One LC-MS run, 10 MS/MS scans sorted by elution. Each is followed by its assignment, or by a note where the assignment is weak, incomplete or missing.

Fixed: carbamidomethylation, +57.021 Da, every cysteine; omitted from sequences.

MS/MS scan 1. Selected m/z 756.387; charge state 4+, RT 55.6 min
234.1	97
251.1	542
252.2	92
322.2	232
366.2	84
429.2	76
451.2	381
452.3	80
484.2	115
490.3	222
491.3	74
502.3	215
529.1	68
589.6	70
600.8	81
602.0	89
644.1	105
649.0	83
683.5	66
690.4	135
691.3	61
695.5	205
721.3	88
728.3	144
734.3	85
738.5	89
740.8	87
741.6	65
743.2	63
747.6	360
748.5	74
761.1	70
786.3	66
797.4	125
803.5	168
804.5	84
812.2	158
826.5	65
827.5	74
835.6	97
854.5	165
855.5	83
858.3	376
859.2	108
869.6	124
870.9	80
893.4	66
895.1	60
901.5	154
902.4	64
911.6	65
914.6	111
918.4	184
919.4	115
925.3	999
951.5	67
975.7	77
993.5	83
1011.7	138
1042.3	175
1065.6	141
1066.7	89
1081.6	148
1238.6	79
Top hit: LHAEPGEKPNPN(+0.98)DHLGLHFDLTVPFAR, 0.65 or LHAEPGEKPN(+0.98)PNDHLGLHFDLTVPFAR, 0.25
Fragment ions (best match): {"251.1": "b2", "451.2": "b4", "858.3": "y23(3+)", "322.2": "b3", "490.3": "y4", "918.4": "y8", "803.5": "y7", "854.5": "b16(2+)", "812.2": "y14(2+) or b22(3+)", "901.5": "y8-17 or y24(3+)", "1065.6": "y9", "690.4": "y6", "869.6": "y15(2+)", "919.4": "y8 isotope", "1066.7": "y9 isotope", "721.3": "y19(3+)", "740.8": "b20(3+)", "734.3": "b7", "804.5": "y7 isotope", "452.3": "b4 isotope", "975.7": "y17(2+)", "491.3": "y4 isotope", "589.6": "y5", "691.3": "y6 isotope"}

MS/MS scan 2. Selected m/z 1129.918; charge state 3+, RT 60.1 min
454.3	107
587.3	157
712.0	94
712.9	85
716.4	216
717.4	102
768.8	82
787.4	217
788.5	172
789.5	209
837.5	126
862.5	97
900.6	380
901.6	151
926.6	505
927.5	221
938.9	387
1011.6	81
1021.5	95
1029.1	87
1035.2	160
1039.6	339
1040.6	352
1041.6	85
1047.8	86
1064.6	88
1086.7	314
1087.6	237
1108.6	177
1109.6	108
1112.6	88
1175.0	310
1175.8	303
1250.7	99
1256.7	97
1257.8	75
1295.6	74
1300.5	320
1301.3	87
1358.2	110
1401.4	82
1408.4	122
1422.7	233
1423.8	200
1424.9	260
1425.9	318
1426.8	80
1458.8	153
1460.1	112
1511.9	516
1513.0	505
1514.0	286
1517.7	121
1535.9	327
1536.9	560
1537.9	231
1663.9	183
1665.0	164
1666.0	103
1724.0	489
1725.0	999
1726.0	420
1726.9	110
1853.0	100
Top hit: no confident match

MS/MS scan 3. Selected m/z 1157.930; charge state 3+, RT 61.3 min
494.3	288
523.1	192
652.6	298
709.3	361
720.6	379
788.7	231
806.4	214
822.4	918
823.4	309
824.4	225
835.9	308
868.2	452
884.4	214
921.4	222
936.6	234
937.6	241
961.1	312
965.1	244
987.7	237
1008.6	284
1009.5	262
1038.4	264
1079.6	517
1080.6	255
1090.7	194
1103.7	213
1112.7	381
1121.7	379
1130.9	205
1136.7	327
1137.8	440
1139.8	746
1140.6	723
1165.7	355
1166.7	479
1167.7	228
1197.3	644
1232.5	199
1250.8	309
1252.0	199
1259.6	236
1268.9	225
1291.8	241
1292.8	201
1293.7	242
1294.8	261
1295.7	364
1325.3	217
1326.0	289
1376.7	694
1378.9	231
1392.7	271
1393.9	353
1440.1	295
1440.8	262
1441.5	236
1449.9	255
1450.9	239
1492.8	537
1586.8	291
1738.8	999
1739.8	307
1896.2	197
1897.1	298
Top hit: KYGKDKPFDLVFHGGSGSTAQEIADAVSYGVVK isolated at M+1, 0.75 or KYGKDKPFDLVFHGGSGSTAQ(+0.98)EIADAVSYGVVK, 0.15
Fragment ions (best match): {"822.4": "y8", "1376.7": "y27(2+)", "1079.6": "b9", "1166.7": "b22-18(2+)", "720.6": "b6", "1121.7": "y11", "961.1": "b18(2+)", "823.4": "y8 isotope", "1250.8": "y12", "652.6": "y6", "1008.6": "y10", "1038.4": "b20-18(2+)", "1080.6": "b9 isotope", "1449.9": "y14", "1291.8": "b11", "937.6": "y9", "1450.9": "y14 isotope", "936.6": "a8", "788.7": "b13(2+)", "1378.9": "y13", "1325.3": "b25(2+)", "1103.7": "y11-18", "1292.8": "b11 isotope", "1232.5": "b23(2+)", "1896.2": "y20", "1090.7": "y22(2+)"}

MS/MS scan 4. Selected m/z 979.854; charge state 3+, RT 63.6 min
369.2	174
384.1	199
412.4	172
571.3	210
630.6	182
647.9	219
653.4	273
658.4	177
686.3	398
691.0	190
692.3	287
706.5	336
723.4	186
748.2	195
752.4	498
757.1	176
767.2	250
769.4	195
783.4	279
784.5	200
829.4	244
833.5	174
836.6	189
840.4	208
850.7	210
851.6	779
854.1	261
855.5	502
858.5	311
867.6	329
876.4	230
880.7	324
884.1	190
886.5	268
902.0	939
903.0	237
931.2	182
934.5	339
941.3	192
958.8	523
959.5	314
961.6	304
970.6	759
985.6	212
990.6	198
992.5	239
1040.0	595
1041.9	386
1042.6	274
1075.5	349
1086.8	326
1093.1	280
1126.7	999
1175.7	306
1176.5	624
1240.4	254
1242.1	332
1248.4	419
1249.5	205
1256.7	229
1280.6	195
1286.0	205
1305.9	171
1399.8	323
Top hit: LSSGIEVTAYIPGIGHNLQEHSM(+15.99)VLVR isolated at M+1, 0.85 or another sequence or form, 0.15
Fragment ions: {"902.0": "y16(2+)", "1040.0": "y18(2+)", "958.8": "y17(2+)", "855.5": "b17(2+)", "686.3": "b7", "1075.5": "y19(2+)", "858.5": "b9", "1175.7": "y21(2+)", "1240.4": "y22(2+)", "840.4": "b9-18 or y7-17", "769.4": "b8-18", "884.1": "y24(3+)", "658.4": "a7", "369.2": "y3-18"}

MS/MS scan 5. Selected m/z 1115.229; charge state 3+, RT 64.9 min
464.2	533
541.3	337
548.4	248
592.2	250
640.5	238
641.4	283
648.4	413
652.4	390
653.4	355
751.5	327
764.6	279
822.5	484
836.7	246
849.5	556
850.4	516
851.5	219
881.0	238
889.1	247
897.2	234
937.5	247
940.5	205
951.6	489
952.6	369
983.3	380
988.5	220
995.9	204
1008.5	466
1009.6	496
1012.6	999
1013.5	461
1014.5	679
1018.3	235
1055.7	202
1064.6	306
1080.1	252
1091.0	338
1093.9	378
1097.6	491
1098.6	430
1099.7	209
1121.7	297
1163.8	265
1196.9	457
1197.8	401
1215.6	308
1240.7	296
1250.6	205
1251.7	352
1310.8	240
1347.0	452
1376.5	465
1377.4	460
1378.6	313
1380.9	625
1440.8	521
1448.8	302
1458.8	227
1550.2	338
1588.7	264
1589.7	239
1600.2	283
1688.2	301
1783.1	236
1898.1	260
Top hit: YGKDKPFDLVFHGGSGSTAQEIADAVSYGVVK isolated at M+1, 0.50 or YGKDKPFDLVFHGGSGSTAQ(+0.98)EIADAVSYGVVK, 0.15 or another sequence or form, 0.35
Fragment ions (best match): {"1380.9": "b27-18(2+)", "464.2": "b4", "951.6": "b8", "822.5": "y8", "1008.5": "y10", "1376.5": "y27(2+)", "1196.9": "y24(2+)", "652.4": "y6", "983.3": "b19(2+)", "952.6": "b8 isotope", "751.5": "y7", "1064.6": "b9", "1121.7": "y11", "548.4": "y5-17", "937.5": "y9", "836.7": "y25(3+)", "1310.8": "b11", "897.2": "b17(2+)", "1250.6": "y12"}

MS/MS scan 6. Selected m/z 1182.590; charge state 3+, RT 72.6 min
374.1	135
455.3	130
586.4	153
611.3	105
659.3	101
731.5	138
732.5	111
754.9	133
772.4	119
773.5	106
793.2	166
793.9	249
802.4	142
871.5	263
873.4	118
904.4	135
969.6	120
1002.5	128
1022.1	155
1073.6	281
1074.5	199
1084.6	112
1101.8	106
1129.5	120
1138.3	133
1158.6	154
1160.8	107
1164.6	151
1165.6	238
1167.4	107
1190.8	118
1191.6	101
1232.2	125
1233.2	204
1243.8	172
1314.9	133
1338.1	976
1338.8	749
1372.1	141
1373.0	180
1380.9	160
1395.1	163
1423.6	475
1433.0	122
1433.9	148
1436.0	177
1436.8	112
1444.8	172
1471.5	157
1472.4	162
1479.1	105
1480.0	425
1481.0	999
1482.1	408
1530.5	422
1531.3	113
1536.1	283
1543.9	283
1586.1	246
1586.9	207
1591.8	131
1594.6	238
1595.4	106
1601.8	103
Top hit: NM(+15.99)ITGAAQMDGAILVVAATDGPMPQ(+0.98)THEHVLLAR, 0.30 or NMITGAAQM(+15.99)DGAILVVAATDGPMPQ(+0.98)THEHVLLAR, 0.30 or another sequence or form, 0.40
Fragment ions (best match): {"1536.1": "y30(2+)", "793.9": "y14(2+)", "1594.6": "b31(2+)", "1372.1": "y26(2+)", "455.3": "y4-17", "1433.0": "y12", "1601.8": "b16"}

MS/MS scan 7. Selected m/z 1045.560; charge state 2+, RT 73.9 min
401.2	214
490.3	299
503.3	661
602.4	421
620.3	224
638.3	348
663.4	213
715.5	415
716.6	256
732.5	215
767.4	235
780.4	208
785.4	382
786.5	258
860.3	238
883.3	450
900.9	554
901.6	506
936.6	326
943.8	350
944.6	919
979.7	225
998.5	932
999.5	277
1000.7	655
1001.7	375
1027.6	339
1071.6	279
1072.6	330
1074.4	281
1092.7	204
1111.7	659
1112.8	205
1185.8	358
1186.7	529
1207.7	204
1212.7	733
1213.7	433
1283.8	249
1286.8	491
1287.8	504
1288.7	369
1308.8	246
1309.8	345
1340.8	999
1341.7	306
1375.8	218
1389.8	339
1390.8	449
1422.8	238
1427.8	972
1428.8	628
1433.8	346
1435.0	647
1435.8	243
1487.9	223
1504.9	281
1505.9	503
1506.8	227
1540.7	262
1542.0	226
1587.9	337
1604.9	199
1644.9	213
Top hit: TTPSVVAFTN(+0.98)AGEVLVGEVAK, 0.90
Fragment ions: {"944.6": "y19(2+)", "503.3": "y5", "1000.7": "y10", "1186.7": "y12", "1287.8": "y13", "1505.9": "y15", "602.4": "y6", "715.5": "y7", "785.4": "b8-18", "1001.7": "y10 isotope", "1288.7": "y13 isotope", "943.8": "y9", "638.3": "b7-18", "1587.9": "b16", "1072.6": "b11-18", "1071.6": "y11", "1506.8": "y15 isotope", "1487.9": "y15-18", "1375.8": "b14", "1644.9": "b17", "1604.9": "y16"}

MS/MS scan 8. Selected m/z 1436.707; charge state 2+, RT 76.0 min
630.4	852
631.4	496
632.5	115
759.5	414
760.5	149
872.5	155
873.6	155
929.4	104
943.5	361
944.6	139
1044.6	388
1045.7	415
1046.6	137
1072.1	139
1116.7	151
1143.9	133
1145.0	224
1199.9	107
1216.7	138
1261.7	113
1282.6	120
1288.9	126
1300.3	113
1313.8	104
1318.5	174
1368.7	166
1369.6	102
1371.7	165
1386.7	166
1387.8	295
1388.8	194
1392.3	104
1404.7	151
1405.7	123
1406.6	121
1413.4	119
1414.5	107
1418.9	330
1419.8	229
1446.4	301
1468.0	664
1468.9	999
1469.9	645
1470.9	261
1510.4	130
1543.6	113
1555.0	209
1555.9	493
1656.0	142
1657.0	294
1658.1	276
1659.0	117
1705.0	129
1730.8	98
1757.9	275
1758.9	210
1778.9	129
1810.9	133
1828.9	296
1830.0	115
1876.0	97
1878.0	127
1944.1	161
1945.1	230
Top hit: none found

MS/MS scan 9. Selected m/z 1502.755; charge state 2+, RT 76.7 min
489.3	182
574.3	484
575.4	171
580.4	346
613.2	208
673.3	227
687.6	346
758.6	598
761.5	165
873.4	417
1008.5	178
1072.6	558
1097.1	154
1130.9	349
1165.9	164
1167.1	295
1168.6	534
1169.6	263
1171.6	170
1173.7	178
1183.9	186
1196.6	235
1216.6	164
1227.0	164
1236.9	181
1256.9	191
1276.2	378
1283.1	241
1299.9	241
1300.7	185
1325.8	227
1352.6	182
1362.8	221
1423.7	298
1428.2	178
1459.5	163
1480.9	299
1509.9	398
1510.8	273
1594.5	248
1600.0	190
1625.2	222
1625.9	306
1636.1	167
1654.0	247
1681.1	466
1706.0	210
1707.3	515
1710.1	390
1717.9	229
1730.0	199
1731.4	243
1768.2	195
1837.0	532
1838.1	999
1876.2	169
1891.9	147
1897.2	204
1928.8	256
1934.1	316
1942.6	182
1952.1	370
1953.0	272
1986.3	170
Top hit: AGVQVFAPEPGN(+0.98)GVGNPIQVAQDAIAEAQR, 0.75 or another sequence or form, 0.25
Fragment ions: {"758.6": "y7", "1072.6": "y10", "1168.6": "b12", "1837.0": "y18", "574.3": "y5", "1681.1": "y16", "873.4": "y8", "1509.9": "y14", "1952.1": "y19", "687.6": "y6", "1510.8": "y14 isotope", "1953.0": "y19 isotope", "1169.6": "b12 isotope", "1299.9": "y12", "673.3": "b7", "1706.0": "b18", "1300.7": "y12 isotope", "575.4": "y5 isotope", "1171.6": "y11"}

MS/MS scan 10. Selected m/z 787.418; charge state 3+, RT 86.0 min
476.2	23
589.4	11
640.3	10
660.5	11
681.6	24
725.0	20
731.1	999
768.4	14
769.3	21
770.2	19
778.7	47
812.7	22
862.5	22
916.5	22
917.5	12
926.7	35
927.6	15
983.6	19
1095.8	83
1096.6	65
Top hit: GIPQIEVSFDIDAN(+0.98)GIVHVHAK, 0.30 or another sequence or form, 0.70
Fragment ions: {"731.1": "y20(3+)", "1095.8": "y20(2+)", "926.7": "y17(2+)", "812.7": "y15(2+)", "769.3": "y14(2+)"}

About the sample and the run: This sample is of Cutibacterium granulosum DSM 20700 origin. For digestion, trypsin was used. Spectra were recorded on Orbitrap Fusion Lumos using CID fragmentation. Fragments were measured at unit resolution, so match them within 0.5 m/z.